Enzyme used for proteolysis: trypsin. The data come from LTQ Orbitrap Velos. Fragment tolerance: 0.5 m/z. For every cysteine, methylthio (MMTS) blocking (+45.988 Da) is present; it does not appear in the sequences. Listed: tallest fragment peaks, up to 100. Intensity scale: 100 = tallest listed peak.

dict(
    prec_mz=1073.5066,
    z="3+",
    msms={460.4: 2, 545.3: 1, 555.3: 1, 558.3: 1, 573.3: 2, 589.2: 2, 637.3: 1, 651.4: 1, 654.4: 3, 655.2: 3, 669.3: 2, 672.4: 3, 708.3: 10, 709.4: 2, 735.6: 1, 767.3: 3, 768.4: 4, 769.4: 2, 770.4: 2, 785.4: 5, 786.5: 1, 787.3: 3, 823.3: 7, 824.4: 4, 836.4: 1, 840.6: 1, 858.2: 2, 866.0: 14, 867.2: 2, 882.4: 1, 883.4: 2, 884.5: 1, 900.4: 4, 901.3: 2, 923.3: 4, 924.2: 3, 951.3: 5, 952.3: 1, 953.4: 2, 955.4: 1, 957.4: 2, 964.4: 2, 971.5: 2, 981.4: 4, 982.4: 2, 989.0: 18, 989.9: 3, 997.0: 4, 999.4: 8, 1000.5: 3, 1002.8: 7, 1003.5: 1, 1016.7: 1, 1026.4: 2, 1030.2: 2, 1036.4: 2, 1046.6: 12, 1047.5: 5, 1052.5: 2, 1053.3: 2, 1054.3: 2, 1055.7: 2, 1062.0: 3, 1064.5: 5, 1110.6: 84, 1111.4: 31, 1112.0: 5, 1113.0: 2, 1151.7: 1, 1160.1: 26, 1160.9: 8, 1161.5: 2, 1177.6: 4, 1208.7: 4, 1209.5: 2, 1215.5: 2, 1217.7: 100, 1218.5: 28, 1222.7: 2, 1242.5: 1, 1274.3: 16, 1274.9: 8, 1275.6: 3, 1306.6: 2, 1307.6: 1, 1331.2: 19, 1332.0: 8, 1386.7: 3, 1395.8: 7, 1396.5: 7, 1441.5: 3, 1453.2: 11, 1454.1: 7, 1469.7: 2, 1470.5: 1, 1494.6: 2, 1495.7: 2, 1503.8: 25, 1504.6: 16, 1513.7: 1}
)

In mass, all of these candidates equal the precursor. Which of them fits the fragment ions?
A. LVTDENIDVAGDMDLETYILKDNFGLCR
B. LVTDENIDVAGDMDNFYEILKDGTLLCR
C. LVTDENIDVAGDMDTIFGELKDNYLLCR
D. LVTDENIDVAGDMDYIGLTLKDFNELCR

B, which is LVTDENIDVAGDMDNFYEILKDGTLLCR.

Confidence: 99%
Peak labels:
655.2	b6-NH3
672.4	b6
708.3	y6
709.4	y6 M+1
767.3	b7-H2O
785.4	b7
786.5	b7 M+1
823.3	y7
824.4	y7 M+1
866.0	y14++
883.4	b8-NH3
884.5	b8-NH3 M+1
900.4	b8
901.3	b8 M+1
923.3	y15++
951.3	y8
952.3	y8 M+1
981.4	b9-H2O
982.4	b9-H2O M+1
989.0	y16++
999.4	b9
1000.5	b9 M+1
1046.6	y17++ or y9-H2O
1052.5	b10-H2O
1064.5	y9
1110.6	y19++
1160.1	y20++
1177.6	y10
1217.7	y21++
1274.3	y22++
1306.6	y11
1307.6	y11 M+1
1331.2	y23++
1395.8	y24++
1453.2	y25++
1469.7	y12
1470.5	y12 M+1
1503.8	y26++